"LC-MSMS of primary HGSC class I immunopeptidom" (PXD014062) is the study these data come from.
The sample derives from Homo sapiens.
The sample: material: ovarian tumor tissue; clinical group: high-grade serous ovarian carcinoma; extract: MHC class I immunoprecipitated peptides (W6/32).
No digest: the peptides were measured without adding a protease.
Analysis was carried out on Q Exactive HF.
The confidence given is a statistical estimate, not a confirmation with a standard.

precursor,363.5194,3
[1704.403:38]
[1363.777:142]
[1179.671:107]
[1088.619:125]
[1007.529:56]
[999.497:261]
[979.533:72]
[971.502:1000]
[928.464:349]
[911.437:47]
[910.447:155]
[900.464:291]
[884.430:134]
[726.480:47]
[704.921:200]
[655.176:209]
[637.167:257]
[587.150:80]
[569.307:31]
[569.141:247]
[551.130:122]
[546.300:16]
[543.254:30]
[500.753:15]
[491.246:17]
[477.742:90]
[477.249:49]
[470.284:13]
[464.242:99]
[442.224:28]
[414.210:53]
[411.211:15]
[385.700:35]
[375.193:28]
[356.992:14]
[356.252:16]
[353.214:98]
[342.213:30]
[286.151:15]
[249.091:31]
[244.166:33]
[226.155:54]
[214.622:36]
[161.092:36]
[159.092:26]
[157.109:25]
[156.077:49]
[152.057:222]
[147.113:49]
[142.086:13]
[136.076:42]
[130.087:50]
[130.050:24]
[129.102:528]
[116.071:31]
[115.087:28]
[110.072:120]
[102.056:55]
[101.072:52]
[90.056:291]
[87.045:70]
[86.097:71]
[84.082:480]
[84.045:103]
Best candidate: REQEARGTAA
Assignment confidence: 0.99
Mods: none; Error: -0.6 ppm; Share of listed intensity explained: 39%; Bond coverage: 6 of 9; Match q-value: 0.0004; From protein: Vacuolar protein sorting-associated protein 52 homolog (VPS52, Q8N1B4); Location: 210-219; Protein's organism: Homo sapiens; Measured neutral mass: 1087.536 Da; Stretches of unproven order: R1-E2, A5-R6, G7-T8
Peaks accounted for:
[1704.403:38] ?
[1363.777:142] ?
[1179.671:107] ?
[1088.619:125] ?
[1007.529:56] ?
[999.497:261] b9
[979.533:72] ?
[971.502:1000] a9
[928.464:349] b8
[911.437:47] b8-NH3
[910.447:155] b8-H2O
[900.464:291] a8
[884.430:134] ?
[726.480:47] ?
[704.921:200] ?
[655.176:209] ?
[637.167:257] ?
[587.150:80] ?
[569.307:31] ?
[569.141:247] ?
[551.130:122] ?
[546.300:16] y6
[543.254:30] b4
[500.753:15] ?
[491.246:17] b9-H2O++
[477.742:90] ?
[477.249:49] ?
[470.284:13] ?
[464.242:99] ?
[442.224:28] ?
[414.210:53] b3
[411.211:15] ?
[385.700:35] b6++
[375.193:28] ?
[356.992:14] ?
[356.252:16] ?
[353.214:98] ?
[342.213:30] ?
[286.151:15] b2
[249.091:31] ?
[244.166:33] ?
[226.155:54] ?
[214.622:36] ?
[161.092:36] y2
[159.092:26] ?
[157.109:25] ?
[156.077:49] ?
[152.057:222] ?
[147.113:49] ?
[142.086:13] ?
[136.076:42] ?
[130.087:50] ?
[130.050:24] ?
[129.102:528] ?
[116.071:31] ?
[115.087:28] ?
[110.072:120] ?
[102.056:55] Imm-E
[101.072:52] Imm-Q
[90.056:291] y1
[87.045:70] ?
[86.097:71] ?
[84.082:480] ?
[84.045:103] Imm-E-H2O